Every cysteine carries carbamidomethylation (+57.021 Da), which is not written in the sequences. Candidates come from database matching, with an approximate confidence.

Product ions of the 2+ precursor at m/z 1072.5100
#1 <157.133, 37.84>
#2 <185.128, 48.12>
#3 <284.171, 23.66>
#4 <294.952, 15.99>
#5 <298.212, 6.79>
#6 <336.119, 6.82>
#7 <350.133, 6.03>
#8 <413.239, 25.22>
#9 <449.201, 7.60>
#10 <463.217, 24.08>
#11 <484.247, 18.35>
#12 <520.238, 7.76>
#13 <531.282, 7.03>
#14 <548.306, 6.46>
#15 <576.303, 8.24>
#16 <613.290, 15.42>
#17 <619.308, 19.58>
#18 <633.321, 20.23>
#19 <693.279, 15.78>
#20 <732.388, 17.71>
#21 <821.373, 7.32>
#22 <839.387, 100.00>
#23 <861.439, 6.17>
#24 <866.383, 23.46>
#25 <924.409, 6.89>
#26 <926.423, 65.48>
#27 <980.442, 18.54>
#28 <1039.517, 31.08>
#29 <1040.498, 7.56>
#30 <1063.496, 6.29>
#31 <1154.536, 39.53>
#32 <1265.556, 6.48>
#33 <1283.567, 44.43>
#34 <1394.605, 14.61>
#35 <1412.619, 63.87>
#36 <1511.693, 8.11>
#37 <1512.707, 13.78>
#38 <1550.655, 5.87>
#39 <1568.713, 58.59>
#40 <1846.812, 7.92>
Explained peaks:
839.387,y7
926.423,y8
1412.619,y12
1568.713,y14
185.128,b2
1283.567,y11
1154.536,y10
157.133,a2
1039.517,y9
413.239,b4
284.171,y2
866.383,y15++
633.321,b6
980.442,y17++
484.247,y4
732.388,b7
693.279,PEEAEH internal
613.290,y5
1394.605,y12-H2O
1512.707,y13 iso1
576.303,b5
1511.693,y13
1846.812,y16
449.201,LDYG internal
821.373,y7-H2O
336.119,DYG internal
298.212,b3
1265.556,y11-H2O
548.306,a5
1063.496,precursor-H2O++
861.439,b8
Proposed peptides:
1) AILDYGVEEDLSPEEAEHK - 0.99
Modifications: none
Molecular formula: C93H142N22O36
Calculated monoisotopic mass: 2142.9957 Da
Precursor error: +4.5 ppm
Taxon: Homo sapiens
Observed mass: 2143.005 Da
Order taken from the database: A1-I2, P13-E14, A16-E17, H18-K19

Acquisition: Taxonomy: Homo sapiens. Tandem mass spectra were obtained by HCD.